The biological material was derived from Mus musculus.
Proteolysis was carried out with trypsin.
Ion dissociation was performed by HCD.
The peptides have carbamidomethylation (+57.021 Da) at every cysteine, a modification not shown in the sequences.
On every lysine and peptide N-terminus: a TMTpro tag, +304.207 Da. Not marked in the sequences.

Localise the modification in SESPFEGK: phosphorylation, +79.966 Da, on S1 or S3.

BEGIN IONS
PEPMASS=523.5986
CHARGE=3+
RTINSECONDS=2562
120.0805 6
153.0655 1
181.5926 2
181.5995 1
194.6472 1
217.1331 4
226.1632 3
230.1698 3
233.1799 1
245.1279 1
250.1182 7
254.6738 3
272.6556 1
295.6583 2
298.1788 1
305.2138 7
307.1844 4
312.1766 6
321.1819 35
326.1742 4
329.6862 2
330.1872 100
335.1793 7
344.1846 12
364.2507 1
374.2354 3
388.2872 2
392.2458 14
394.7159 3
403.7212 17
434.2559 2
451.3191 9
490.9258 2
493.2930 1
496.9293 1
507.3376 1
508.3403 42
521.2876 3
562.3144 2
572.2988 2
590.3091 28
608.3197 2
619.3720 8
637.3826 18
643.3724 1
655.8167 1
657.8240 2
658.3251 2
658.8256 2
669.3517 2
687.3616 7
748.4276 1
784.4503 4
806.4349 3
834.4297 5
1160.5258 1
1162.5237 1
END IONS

What is seen for b1 at 392.2458 and b2 at 521.2876 fits S3 and does not fit S1. The peptide is SES(+79.97)PFEGK; the site is S3.

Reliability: confident
What each peak is:
120.0805  imm. F
226.1632  y1^2
254.6738  y2^2
305.2138  whole tag
364.2507  a1
392.2458  b1
451.3191  y1
493.2930  a2
508.3403  y2
521.2876  b2
590.3091  b3-H3PO4
619.3720  y3-H2O
637.3826  y3
687.3616  b4-H3PO4
784.4503  y4
834.4297  b5-H3PO4
1160.5258  y7-NH3